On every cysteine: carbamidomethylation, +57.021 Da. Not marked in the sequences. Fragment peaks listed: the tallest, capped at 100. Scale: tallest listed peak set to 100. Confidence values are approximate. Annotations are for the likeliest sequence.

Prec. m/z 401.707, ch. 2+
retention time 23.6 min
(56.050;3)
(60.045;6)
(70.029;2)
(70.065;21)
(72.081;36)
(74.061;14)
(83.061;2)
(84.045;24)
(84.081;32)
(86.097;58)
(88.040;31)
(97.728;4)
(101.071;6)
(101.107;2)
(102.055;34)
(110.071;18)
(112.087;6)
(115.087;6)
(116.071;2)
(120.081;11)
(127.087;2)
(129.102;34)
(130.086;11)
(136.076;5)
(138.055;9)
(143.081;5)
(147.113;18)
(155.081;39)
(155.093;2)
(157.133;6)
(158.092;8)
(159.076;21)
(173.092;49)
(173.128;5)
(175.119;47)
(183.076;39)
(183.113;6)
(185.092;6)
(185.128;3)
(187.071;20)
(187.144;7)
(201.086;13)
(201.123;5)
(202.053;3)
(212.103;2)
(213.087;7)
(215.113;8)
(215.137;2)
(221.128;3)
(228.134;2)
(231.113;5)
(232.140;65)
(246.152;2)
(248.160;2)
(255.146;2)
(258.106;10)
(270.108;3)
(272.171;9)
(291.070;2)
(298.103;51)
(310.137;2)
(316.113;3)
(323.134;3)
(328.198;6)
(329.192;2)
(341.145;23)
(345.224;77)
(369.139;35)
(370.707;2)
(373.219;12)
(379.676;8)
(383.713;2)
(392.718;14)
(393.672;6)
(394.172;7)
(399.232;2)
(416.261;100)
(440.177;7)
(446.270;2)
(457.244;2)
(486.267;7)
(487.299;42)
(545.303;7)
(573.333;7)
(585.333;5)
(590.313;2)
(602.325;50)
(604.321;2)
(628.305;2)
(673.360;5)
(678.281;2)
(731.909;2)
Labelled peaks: y1 +R 175.119; y2 +G 232.140; y3 +L 345.224; y4 +A 416.261; y5 +E 545.303; b2 +GE 187.071; b3 +A 258.106; y1-NH3 158.092; y2-NH3 215.113; y3-NH3 328.198; y4-NH3 399.232; b4-H2O 369.139; b5-H2O 440.177; a2 159.076; immonium E-H2O 84.045; immonium L/I 86.097; immonium E 102.055; immonium R-NH3 112.087
Rank 1: GEAEALGR
ID confidence: 0.98
Modified residues: none; Monoisotopic mass: 801.3981 Da; Share of listed intensity explained: 41%; Cleavages seen: 6 of 7; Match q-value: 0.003; Species: Homo sapiens; Measured neutral mass: 801.399 Da; Order taken from the database: G1-E2

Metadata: The analysed material came from Homo sapiens. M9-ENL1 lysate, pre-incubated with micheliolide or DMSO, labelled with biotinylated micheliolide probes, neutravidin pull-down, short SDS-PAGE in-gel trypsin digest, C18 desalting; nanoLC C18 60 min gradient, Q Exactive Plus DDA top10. Sample conditions: strain: M9-ENL1; material: cell lysate; extract: neutravidin pull-down with biotinylated micheliolide probe. The peptides come from proteins digested with trypsin. Acquisition: HCD on Q Exactive Plus.